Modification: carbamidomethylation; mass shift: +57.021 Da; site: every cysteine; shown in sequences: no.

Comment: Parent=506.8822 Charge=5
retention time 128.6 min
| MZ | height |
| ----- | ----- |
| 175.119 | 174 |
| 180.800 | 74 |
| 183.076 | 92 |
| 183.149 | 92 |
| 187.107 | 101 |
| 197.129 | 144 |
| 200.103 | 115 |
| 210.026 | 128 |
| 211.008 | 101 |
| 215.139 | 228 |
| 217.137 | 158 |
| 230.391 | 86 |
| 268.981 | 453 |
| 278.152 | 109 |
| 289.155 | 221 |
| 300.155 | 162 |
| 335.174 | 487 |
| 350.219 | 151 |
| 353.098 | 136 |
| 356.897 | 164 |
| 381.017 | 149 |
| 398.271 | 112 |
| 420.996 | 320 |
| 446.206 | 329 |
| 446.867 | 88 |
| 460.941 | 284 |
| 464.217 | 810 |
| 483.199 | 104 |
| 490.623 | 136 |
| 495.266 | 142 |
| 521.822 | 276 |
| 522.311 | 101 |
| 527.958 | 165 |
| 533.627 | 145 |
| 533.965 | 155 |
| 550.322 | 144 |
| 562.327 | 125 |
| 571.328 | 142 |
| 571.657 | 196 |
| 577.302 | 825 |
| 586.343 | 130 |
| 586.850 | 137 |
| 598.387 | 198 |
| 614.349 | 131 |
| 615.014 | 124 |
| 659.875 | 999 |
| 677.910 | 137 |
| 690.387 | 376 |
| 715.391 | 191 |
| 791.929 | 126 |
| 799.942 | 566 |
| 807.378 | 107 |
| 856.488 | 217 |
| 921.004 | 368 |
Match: KGVITVKDGKTLNDELEIIEGMK - very strong, 99%
PTMs: none; Molecular formula: C110H192N28O37S; Error: +0.9 ppm; Bond coverage: 11 of 22; Residues the ladder does not order: K1-I4, T5-V6, K7-N13, M22-K23
Annotation: internal-IT-H2O 197.129, internal-IT 215.139, y2 278.152, y5(2+) 289.155, internal-IEG 300.155, y3 335.174, b4 398.271, y4-H2O 446.206, y4 464.217, b14(3+) 490.623, b15(3+) 533.627, b15(3+) iso1 533.965, b16(3+) 571.328, y5 577.302, b6 598.387, b17(3+) 614.349, b13(2+) 677.910, y6 690.387, b15(2+) 799.942, b16(2+) 856.488, b17(2+) 921.004

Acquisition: The study covers Homo sapiens and Mus musculus. enzyme=trypsin. Data acquired on Q Exactive.